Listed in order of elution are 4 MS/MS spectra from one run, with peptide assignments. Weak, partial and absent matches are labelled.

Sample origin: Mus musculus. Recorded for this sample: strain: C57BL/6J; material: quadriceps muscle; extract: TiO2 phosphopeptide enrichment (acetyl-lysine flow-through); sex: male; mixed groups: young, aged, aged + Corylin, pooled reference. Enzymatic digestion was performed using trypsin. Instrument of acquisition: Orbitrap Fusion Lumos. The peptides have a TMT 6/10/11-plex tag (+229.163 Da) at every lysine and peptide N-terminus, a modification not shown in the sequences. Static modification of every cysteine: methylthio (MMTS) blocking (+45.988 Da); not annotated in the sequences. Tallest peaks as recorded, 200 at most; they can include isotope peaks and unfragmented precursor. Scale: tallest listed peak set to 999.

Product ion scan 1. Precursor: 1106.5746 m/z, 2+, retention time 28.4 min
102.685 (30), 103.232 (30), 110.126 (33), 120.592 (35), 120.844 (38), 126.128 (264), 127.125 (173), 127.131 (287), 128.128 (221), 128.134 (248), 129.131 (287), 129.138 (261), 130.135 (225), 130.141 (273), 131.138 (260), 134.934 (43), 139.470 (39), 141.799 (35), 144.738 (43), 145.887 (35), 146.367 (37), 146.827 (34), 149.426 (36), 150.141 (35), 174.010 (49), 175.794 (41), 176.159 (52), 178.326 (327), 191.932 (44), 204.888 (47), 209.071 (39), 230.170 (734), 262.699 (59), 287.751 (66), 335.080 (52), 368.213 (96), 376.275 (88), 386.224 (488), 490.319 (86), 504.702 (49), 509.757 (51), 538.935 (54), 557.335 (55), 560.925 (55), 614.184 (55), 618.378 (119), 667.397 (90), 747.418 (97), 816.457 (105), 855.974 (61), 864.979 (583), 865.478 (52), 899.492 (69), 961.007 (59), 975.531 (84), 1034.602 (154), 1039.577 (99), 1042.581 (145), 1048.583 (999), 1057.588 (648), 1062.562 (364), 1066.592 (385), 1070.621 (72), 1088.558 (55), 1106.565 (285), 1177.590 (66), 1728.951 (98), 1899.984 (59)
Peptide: SS(+79.97)PPKDSEVEQNK, 99%
Modified residues: phosphorylation on S2
Monoisotopic mass: 2211.1393 Da
Measured neutral mass: 2211.135 Da
Order taken from the database: S1-S2, P4-K5, E8-V9
Identified fragments: y1 (376.275); y2 (490.319); y3 (618.378); y4 (747.418); y6 (975.531); y7 (1062.562); y8 (1177.590); y10²⁺ (816.457); y11 (1728.951); y11²⁺ (864.979); y11-H2O²⁺ (855.974); y12-H3PO4²⁺ (899.492); b2-H3PO4 (386.224); parent-H3PO4²⁺ (1057.588); int PPKD (667.397); intact tag (230.170); tag reporter (126.128); tag reporter (127.125); tag reporter (127.131); tag reporter (128.128); tag reporter (128.134); tag reporter (129.131); tag reporter (129.138); tag reporter (130.135); tag reporter (130.141); tag reporter (131.138); y11²⁺+i (865.478)

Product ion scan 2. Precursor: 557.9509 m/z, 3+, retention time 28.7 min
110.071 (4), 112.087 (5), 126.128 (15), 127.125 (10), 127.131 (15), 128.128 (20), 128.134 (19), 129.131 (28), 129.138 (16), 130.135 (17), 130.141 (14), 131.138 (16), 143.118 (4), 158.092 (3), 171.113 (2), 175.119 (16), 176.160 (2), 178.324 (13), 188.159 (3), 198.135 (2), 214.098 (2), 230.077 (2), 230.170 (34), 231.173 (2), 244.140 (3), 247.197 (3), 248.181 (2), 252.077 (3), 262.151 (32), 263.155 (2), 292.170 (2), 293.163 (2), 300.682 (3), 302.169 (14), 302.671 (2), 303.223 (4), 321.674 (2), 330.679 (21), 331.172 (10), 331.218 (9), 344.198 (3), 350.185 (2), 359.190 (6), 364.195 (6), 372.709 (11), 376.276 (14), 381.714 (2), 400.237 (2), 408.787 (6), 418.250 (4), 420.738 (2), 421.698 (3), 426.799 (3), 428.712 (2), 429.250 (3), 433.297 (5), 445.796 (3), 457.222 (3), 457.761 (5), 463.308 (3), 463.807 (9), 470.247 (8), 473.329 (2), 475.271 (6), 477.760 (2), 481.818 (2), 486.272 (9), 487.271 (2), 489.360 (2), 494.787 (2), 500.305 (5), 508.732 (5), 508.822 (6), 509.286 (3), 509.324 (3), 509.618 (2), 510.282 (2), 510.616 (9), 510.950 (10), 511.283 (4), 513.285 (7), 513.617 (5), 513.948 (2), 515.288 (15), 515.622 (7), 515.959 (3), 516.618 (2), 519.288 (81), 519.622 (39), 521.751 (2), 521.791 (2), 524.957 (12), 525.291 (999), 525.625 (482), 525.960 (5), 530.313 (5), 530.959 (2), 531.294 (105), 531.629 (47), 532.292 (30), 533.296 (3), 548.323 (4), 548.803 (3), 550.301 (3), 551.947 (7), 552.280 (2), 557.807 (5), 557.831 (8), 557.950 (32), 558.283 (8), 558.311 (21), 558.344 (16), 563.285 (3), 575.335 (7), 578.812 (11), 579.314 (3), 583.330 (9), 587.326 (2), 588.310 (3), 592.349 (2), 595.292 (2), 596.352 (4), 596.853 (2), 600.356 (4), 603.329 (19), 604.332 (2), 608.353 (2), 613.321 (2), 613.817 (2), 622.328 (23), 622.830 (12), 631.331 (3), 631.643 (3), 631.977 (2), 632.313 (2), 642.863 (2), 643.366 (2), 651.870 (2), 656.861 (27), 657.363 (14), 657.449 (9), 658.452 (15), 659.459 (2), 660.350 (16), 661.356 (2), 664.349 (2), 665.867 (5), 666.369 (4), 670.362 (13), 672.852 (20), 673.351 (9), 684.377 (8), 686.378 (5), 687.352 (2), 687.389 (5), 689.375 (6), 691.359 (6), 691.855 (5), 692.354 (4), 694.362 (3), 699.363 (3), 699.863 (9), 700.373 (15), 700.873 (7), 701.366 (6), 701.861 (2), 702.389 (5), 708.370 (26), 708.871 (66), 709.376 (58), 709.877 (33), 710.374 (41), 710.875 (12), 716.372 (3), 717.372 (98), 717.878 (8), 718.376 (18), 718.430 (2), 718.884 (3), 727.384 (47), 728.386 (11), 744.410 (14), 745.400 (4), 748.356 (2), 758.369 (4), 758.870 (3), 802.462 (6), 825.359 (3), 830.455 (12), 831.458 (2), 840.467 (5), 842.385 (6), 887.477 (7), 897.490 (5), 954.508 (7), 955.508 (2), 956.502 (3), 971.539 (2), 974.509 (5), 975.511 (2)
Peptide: TSGGAGGLGSLRS(+79.97)SR, 60% or TSGGAGGLGS(+79.97)LRSSR, 35%
Localization is not certain.
Measured neutral mass: 1670.831 Da
Identified fragments (best match): y1 (175.119); y2 (262.151); y7 (842.385); y7²⁺ (421.698); b1 (331.218); b2 (418.250); b3 (475.271); b5 (603.329); b6 (660.350); b7 (717.372); b8 (830.455); b9 (887.477); b10 (974.509); y1-NH3 (158.092); y2-H2O (244.140); y3-H3PO4 (331.172); y5-H3PO4 (600.356); y5-H3PO4²⁺ (300.682); y6-H3PO4²⁺ (344.198); y7-H3PO4 (744.410); y7-NH3 (825.359); y7-H3PO4²⁺ (372.709); y8-H3PO4²⁺ (429.250); y9-H3PO4²⁺ (457.761); y10-H3PO4 (971.539); y10-H3PO4²⁺ (486.272); y11-H3PO4²⁺ (521.791); y12-H3PO4²⁺ (550.301); y13-H3PO4²⁺ (578.812); y14-H3PO4²⁺ (622.328); b2-H2O (400.237); b7-H2O (699.363); b10-H2O (956.502); b13-H3PO4²⁺ (656.861); b14-H3PO4²⁺ (700.373); a1 (303.223); a5 (575.335); a7 (689.375); a8 (802.462); parent-H3PO4³⁺ (525.291); parent-H2O³⁺ (551.947); parent³⁺ (557.950); int GL-CO (143.118); int GL (171.113); imm(R-NH3) (112.087); intact tag (230.170); tag reporter (126.128); tag reporter (127.125); tag reporter (127.131); tag reporter (128.128); tag reporter (128.134); tag reporter (129.131); tag reporter (129.138); tag reporter (130.135); tag reporter (130.141); tag reporter (131.138); intact tag+i (231.173); y2+i (263.155); parent-H3PO4³⁺+i (525.625); parent-H3PO4³⁺+2i (525.960); parent-H2O³⁺+i (552.280); parent³⁺+i (558.283); y13-H3PO4²⁺+i (579.314); b5+i (604.332); y14-H3PO4²⁺+i (622.830); b13-H3PO4²⁺+i (657.363); b6+i (661.356); b14-H3PO4²⁺+i (700.873); b7+i (718.376); b8+i (831.458); b10+i (975.511)

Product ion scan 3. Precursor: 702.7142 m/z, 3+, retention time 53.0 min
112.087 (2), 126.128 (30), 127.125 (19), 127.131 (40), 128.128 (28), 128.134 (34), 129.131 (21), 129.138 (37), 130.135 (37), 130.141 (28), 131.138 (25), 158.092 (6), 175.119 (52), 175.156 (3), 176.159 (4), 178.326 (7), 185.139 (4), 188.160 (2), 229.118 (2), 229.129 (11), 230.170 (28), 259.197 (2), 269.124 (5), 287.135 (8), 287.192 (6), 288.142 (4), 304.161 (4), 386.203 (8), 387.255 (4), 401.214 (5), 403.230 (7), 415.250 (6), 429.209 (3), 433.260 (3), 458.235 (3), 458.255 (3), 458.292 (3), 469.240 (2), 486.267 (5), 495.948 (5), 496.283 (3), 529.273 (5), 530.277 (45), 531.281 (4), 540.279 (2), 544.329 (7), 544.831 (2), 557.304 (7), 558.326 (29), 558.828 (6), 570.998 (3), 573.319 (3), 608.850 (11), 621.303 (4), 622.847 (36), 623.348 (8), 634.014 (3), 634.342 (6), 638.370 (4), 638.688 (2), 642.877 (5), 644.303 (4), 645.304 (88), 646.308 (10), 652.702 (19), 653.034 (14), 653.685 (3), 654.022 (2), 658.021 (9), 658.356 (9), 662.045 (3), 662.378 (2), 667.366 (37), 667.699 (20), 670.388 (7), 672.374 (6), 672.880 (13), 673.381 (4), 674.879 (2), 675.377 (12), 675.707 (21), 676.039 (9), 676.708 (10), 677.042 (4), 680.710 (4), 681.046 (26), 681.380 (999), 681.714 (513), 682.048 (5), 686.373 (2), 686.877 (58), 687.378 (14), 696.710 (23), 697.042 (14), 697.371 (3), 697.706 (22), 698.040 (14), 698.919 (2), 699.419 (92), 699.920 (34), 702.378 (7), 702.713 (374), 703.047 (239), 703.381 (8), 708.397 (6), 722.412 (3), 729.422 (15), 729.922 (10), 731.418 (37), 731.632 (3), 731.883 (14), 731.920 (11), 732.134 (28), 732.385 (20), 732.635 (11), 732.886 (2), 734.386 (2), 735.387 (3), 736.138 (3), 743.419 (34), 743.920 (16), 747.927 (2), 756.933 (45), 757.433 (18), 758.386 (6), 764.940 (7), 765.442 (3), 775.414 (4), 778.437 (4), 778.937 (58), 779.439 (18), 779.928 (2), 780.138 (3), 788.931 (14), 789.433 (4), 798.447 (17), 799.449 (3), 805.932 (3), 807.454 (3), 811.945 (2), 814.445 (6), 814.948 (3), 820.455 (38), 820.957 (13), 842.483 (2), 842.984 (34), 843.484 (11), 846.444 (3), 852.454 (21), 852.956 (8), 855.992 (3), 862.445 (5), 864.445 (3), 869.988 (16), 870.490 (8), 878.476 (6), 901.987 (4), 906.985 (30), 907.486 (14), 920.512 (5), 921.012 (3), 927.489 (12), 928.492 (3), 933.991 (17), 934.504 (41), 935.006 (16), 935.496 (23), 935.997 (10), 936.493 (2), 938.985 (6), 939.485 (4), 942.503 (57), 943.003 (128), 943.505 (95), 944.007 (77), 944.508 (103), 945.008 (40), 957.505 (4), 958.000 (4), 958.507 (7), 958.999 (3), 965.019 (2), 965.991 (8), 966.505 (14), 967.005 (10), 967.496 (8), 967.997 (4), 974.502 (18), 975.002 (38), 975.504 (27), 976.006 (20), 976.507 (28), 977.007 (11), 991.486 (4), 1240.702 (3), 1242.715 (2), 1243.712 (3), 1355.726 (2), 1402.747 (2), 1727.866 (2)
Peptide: GQDDLKEQLAM(+15.99)VER, 99%
Modified residues: oxidation on M11
Monoisotopic mass: 2105.1192 Da
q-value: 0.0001
Measured neutral mass: 2105.121 Da
Order taken from the database: none
Identified fragments: y1 (175.119); y2 (304.161); y3 (403.230); y5 (621.303); y6 (734.386); y7 (862.445); y8 (991.486); y9²⁺ (674.879); y10²⁺ (731.418); y11²⁺ (788.931); y12²⁺ (846.444); b1 (287.192); b2 (415.250); b3 (530.277); b4 (645.304); b5 (758.386); b6²⁺ (558.326); b7²⁺ (622.847); b8²⁺ (686.877); b9²⁺ (743.419); b10²⁺ (778.937); b11²⁺ (852.454); b12²⁺ (901.987); b13²⁺ (966.505); y1-NH3 (158.092); y2-NH3 (287.135); y3-NH3 (386.203); y4-CH4SO (486.267); y5-CH4SO (557.304); y6-CH4SO (670.388); y7-CH4SO (798.447); y8-CH4SO (927.489); y9-CH4SO²⁺ (642.877); y10-CH4SO²⁺ (699.419); y10-H2O²⁺ (722.412); y11-CH4SO²⁺ (756.933); y11-H2O²⁺ (779.928); y12-CH4SO²⁺ (814.445); b8-NH3 (1355.726); b13-H2O²⁺ (957.505); a1 (259.197); a2 (387.255); parent-CH4SO³⁺ (681.380); parent-H2O³⁺ (696.710); parent³⁺ (702.713); imm(R-NH3) (112.087); intact tag (230.170); tag reporter (126.128); tag reporter (127.125); tag reporter (127.131); tag reporter (128.128); tag reporter (128.134); tag reporter (129.131); tag reporter (129.138); tag reporter (130.135); tag reporter (130.141); tag reporter (131.138); b3+i (531.281); b6²⁺+i (558.828); b7²⁺+i (623.348); b4+i (646.308); parent-CH4SO³⁺+i (681.714); parent-CH4SO³⁺+2i (682.048); b8²⁺+i (687.378); parent-H2O³⁺+i (697.042); parent-H2O³⁺+2i (697.371); y10-CH4SO²⁺+i (699.920); parent³⁺+i (703.047); parent³⁺+2i (703.381); y10²⁺+i (731.920); b9²⁺+i (743.920); y11-CH4SO²⁺+i (757.433); b10²⁺+i (779.439); y11²⁺+i (789.433); y7-CH4SO+i (799.449); y12-CH4SO²⁺+i (814.948); b11²⁺+i (852.956); y8-CH4SO+i (928.492); b13-H2O²⁺+i (958.000); b13-H2O²⁺+2i (958.507); b13²⁺+i (967.005)

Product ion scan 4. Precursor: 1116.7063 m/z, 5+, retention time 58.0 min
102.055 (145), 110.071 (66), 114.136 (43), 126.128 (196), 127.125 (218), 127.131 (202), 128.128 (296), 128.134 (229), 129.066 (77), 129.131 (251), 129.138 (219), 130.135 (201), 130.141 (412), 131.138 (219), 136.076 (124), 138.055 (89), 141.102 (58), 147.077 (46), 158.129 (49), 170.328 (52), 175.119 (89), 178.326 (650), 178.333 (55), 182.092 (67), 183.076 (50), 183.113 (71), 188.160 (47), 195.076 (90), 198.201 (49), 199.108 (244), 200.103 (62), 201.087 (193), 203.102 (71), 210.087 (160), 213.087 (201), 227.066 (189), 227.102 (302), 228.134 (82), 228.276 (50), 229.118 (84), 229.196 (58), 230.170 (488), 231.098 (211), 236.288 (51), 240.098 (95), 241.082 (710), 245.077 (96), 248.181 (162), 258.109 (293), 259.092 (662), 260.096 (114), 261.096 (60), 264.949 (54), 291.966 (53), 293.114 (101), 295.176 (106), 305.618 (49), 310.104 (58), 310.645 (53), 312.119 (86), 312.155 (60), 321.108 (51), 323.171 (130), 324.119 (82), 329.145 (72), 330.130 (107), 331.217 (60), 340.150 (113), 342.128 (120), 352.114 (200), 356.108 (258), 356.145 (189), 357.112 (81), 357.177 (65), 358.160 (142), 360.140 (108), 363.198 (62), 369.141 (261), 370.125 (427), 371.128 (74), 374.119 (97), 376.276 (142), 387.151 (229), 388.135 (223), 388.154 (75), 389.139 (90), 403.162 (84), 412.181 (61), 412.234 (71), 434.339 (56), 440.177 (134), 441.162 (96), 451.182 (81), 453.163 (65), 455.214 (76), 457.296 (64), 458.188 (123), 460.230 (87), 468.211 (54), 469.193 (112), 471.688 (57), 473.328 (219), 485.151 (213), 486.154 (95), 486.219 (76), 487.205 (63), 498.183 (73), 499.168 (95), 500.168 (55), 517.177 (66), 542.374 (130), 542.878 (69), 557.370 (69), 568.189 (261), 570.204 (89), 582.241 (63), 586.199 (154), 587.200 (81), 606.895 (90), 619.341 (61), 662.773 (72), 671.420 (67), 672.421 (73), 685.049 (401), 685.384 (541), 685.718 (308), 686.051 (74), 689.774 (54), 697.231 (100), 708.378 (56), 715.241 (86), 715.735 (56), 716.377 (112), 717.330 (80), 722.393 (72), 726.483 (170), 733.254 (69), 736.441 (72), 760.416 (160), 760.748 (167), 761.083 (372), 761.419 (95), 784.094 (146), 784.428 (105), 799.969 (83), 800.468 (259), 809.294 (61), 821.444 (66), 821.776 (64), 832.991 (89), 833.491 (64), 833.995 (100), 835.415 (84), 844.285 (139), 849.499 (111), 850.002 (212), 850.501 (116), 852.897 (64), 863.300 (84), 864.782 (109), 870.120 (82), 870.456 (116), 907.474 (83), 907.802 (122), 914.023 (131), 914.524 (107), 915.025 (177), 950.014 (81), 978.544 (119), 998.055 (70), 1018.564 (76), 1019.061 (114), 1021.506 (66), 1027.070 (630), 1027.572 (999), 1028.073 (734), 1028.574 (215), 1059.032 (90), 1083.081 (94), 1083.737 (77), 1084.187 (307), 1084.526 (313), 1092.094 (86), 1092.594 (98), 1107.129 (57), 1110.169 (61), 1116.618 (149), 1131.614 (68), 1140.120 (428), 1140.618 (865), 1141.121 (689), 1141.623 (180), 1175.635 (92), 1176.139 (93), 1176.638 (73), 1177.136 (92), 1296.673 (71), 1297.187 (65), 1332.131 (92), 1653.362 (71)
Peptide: MSDEET(+79.97)EQVEEQYEEEEEAQEEEVQEEEEVQEEEKPRPK, 30% or MS(+79.97)DEETEQVEEQYEEEEEAQEEEVQEEEEVQEEEKPRPK, 20% or MSDEETEQVEEQY(+79.97)EEEEEAQEEEVQEEEEVQEEEKPRPK, 10% or something unlisted, 40%
Localization is not certain.
Measured neutral mass: 5578.495 Da
Identified fragments (best match): y1 (376.276); y2 (473.328); y4 (726.483); y5 (1083.737); y5²⁺ (542.374); y6²⁺ (606.895); y7²⁺ (671.420); y9²⁺ (799.969); y10²⁺ (849.499); y11²⁺ (914.023); y12²⁺ (978.544); imm(E) (102.055); imm(Y) (136.076); intact tag (230.170); tag reporter (126.128); tag reporter (127.125); tag reporter (127.131); tag reporter (128.128); tag reporter (128.134); tag reporter (129.131); tag reporter (129.138); tag reporter (130.135); tag reporter (130.141); tag reporter (131.138); y5²⁺+i (542.878); y10²⁺+i (850.002); y10²⁺+2i (850.501); y11²⁺+i (914.524); y11²⁺+2i (915.025)